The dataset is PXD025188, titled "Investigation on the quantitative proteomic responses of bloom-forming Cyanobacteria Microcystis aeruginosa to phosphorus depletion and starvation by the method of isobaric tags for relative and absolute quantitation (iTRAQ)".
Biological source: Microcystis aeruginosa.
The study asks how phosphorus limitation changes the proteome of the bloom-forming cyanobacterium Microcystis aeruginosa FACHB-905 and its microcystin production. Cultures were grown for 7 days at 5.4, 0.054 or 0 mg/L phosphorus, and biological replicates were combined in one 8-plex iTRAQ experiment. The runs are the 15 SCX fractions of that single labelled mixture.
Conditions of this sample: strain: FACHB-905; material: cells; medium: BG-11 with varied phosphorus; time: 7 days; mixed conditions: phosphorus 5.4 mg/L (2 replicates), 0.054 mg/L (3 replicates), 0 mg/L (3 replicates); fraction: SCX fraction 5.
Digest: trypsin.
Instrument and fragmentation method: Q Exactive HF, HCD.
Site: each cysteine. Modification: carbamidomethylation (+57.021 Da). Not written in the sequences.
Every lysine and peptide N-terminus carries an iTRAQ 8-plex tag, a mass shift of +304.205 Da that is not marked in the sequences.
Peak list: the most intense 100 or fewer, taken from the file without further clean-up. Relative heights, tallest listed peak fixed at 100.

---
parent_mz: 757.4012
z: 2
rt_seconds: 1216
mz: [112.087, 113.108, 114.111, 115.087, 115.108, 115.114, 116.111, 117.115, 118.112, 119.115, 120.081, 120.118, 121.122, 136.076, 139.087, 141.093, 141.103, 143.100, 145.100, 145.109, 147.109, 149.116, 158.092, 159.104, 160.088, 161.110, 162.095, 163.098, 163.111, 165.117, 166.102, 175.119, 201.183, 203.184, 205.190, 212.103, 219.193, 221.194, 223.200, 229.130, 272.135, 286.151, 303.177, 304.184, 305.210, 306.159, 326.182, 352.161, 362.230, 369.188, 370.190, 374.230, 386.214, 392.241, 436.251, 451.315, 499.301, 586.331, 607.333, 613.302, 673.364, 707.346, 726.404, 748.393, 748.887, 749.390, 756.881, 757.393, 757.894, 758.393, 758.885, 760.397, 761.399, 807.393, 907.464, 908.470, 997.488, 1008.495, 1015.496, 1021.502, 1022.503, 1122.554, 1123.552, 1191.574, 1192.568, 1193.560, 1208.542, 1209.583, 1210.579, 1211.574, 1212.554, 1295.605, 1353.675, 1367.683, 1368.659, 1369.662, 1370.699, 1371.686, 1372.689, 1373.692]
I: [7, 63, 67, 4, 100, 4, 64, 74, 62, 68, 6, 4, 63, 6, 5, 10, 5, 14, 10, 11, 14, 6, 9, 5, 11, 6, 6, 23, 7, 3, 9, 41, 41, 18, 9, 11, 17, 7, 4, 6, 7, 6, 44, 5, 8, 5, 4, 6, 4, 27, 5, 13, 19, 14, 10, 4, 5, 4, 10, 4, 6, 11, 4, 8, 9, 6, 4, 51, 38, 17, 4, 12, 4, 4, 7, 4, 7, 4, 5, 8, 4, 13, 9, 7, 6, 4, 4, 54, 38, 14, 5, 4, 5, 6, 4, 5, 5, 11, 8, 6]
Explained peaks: 175.12 y1, 386.21 y3, 499.30 y4, 586.33 y5, 673.36 y6, 760.40 y7, 907.46 y8, 1021.50 y9, 1122.55 y10, 392.24 b1, 607.33 b3, 1015.50 b7, 158.09 y1-NH3, 272.14 y2-NH3, 369.19 y3-NH3, 997.49 b7-H2O, 748.39 precursor-H2O++, 748.89 precursor-NH3++, 112.09 imm R-NH3, 305.21 whole tag, 113.11 reporter, 114.11 reporter, 115.11 reporter, 115.11 reporter, 116.11 reporter, 117.12 reporter, 118.11 reporter, 119.12 reporter, 120.12 reporter, 121.12 reporter, 370.19 y3-NH3 13C, 749.39 precursor-NH3++ 13C, 761.40 y7 13C, 908.47 y8 13C, 1022.50 y9 13C, 1123.55 y10 13C
Suggested sequence: STNFSSSLPNR (0.90)
Modifications: only the fixed ones; Monoisotopic mass: 1512.7839 Da; Bond coverage: 9 of 10; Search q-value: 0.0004; Source protein: Uncharacterized protein (MAE_40290, B0JQY2); Position in protein: 20-30; Species: Microcystis aeruginosa; Measured neutral mass: 1512.788 Da